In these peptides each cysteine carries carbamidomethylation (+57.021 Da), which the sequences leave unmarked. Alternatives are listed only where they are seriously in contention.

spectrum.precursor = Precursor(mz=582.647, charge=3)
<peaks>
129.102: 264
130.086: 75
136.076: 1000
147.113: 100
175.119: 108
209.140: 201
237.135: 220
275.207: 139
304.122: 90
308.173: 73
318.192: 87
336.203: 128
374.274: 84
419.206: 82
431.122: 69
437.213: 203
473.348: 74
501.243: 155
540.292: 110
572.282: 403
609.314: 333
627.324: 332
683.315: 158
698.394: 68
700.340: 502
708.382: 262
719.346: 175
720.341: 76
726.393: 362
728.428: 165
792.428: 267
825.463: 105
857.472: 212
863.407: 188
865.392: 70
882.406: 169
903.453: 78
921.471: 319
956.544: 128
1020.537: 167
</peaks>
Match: HVVFGSVVEGM[Oxidation]DVVKK, probability 99%
Molecular formula: C78H128N20O23S
Intensity explained: 55%
Backbone bonds with an ion: 11 of 15
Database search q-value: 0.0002
Protein match: Peptidyl-prolyl cis-trans isomerase (PMEA_00013129, A0AAU9WX98)
Neutral mass: 1744.919 Da
Peak assignments:
<peaks>
129.102: 264 y1-H2O
130.086: 75 y1-NH3
136.076: 1000 ?
147.113: 100 y1
175.119: 108 ?
209.140: 201 a2
237.135: 220 b2
275.207: 139 y2
304.122: 90 ?
308.173: 73 ?
318.192: 87 b3-H2O
336.203: 128 b3
374.274: 84 y3
419.206: 82 ?
431.122: 69 ?
437.213: 203 ?
473.348: 74 y4
501.243: 155 ?
540.292: 110 b5
572.282: 403 ?
609.314: 333 b6-H2O
627.324: 332 b6
683.315: 158 ?
698.394: 68 a7
700.340: 502 ?
708.382: 262 b7-H2O
719.346: 175 ?
720.341: 76 ?
726.393: 362 b7
728.428: 165 y7-CH4SO
792.428: 267 y7
825.463: 105 b8
857.472: 212 y8-CH4SO
863.407: 188 ?
865.392: 70 ?
882.406: 169 ?
903.453: 78 y8-H2O
921.471: 319 y8
956.544: 128 y9-CH4SO
1020.537: 167 y9
</peaks>

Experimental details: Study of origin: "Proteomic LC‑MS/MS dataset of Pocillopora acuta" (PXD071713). This sample is of Pocillopora acuta origin. Recorded for this sample: material: whole larvae (pool of 10); time: stage 4 settler. Cleavage enzyme: trypsin. The spectra come from Q Exactive HF, and fragmentation was by HCD.